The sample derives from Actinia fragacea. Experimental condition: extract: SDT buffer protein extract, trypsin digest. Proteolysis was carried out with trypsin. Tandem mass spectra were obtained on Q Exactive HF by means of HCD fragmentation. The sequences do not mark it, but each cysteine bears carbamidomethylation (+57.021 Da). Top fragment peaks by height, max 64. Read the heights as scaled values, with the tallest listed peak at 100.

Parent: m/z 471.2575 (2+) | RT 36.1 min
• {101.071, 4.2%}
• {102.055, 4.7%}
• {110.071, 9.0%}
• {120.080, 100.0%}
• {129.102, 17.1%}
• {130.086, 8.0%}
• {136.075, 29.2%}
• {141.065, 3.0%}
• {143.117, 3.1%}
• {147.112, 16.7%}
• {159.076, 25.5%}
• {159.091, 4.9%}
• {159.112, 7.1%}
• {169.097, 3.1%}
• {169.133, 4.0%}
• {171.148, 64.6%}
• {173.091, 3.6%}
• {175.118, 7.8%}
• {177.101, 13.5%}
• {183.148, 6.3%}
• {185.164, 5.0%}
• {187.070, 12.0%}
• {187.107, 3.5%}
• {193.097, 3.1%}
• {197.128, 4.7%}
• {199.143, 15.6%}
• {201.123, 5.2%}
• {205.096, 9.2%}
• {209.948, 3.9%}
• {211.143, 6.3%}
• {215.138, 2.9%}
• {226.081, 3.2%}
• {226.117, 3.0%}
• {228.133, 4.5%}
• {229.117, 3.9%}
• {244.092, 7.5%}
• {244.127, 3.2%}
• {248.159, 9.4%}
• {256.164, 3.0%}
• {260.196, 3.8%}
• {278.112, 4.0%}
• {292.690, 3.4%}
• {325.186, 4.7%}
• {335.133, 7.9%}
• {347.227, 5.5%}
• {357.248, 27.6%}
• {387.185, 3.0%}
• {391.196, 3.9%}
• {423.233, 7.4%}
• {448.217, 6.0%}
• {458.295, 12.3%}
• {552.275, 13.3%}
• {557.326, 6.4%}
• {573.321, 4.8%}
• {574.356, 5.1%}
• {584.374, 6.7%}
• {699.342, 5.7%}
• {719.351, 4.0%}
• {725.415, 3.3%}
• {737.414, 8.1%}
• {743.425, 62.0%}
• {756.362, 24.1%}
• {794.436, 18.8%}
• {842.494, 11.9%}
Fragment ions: 147.112 -> y1 +K, 248.159 -> y2 +T, 347.227 -> y3 +V, 574.356 -> y5 +NL, 737.414 -> y6 +Y, 794.436 -> y7 +G, 205.096 -> b2 +FG, 129.102 -> y1-H2O, 130.086 -> y1-NH3, 557.326 -> y5-NH3, 177.101 -> a2, 335.133 -> GYN internal, 391.196 -> YNL internal, 448.217 -> GYNL internal, 120.080 -> imm. F, 136.075 -> imm. Y
Ranking:
  FGYNLVTK (0.99)
Formula: C45H68N10O12
Cleavages seen: 6 of 7
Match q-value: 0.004
From protein: Succinate--CoA ligase [GDP-forming] subunit beta, mitochondrial (LOC116305138, A0A6P8IUW5)
Residues: 125-132
Measured neutral mass: 940.500 Da
Cleavage: one end was not made by the enzyme
Residues whose order the peaks leave open: N4-L5